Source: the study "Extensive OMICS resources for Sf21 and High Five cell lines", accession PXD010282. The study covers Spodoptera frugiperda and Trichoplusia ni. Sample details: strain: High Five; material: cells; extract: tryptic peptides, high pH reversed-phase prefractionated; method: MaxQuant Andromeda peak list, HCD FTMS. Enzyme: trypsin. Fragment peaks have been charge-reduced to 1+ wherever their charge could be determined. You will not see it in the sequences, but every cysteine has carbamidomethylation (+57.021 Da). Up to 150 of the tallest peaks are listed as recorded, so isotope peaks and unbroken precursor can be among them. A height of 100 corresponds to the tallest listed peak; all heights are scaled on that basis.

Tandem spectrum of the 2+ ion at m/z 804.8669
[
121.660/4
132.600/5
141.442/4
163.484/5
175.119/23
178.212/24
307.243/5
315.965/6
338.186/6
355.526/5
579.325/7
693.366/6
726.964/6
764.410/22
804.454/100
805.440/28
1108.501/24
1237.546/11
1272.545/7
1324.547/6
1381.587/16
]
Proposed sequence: LNGSEDNDANQLYR
ID confidence: 0.99
Not ruled out: none found
PTMs: none
Formula: C65H101N21O27
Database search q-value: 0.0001
Neutral mass: 1607.719 Da
Residues the ladder does not order: L1-N2, G3-S4, D6-D8, Q11-L12
Identified fragments:
- 1108.501: y9
- 175.119: y1
- 764.410: y6
- 1381.587: y12
- 1237.546: y10
- 579.325: y4
- 693.366: y5
- 338.186: y2